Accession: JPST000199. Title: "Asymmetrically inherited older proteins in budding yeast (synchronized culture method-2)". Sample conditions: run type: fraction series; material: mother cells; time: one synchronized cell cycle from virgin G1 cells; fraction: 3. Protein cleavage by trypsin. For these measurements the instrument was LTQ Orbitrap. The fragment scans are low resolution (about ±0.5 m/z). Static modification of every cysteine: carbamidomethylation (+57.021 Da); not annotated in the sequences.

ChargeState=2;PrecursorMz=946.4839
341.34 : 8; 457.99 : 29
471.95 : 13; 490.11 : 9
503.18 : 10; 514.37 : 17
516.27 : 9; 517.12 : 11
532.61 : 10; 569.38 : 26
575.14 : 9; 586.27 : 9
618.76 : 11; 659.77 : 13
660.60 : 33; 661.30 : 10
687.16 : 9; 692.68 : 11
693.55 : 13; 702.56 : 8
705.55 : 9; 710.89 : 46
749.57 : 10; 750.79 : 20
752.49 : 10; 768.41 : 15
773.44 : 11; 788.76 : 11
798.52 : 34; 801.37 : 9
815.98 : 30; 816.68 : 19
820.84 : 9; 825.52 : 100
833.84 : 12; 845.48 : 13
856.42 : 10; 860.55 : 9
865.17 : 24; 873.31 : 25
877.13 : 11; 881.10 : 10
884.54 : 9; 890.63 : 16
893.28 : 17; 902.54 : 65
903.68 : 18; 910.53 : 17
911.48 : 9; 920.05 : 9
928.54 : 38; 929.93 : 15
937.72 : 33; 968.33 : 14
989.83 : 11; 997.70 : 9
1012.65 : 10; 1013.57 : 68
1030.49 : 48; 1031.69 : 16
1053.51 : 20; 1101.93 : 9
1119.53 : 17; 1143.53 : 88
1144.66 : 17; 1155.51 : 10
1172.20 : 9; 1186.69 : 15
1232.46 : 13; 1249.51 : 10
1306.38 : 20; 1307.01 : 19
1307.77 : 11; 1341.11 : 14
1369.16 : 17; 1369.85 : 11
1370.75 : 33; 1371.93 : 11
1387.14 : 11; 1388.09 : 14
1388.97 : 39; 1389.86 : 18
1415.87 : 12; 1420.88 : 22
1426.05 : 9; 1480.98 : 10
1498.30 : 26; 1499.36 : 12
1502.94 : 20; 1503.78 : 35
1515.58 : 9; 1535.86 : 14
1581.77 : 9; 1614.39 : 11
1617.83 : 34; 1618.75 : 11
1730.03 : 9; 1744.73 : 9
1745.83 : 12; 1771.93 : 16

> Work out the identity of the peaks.
660.60 -> y5; 773.44 -> y6; 902.54 -> y7; 1030.49 -> y8; 1143.53 -> y9; 1420.88 -> y11; 710.89 -> y11^2; 1535.86 -> y12; 768.41 -> y12^2; 825.52 -> y13^2; 471.95 -> b4; 586.27 -> b5; 1119.53 -> b9; 1232.46 -> b10; 937.72 -> prec-H2O^2; 903.68 -> y7 isotope; 1031.69 -> y8 isotope; 1144.66 -> y9 isotope

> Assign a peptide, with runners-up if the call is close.
IENDNYIQEIHELQK(+6.02)
Posterior probability: 99%

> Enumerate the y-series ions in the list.
y5, y6, y7, y8, y9, y11, y12 and y13.

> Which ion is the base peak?
The annotation at m/z 825.52 is y13^2, which stands for the last 13 residues (NDNYIQEIHELQK), charge 2+.

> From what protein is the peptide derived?
Protein SSD1 (SSD1, P24276), residues 1208 to 1222.

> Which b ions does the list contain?
b4, b5, b9 and b10.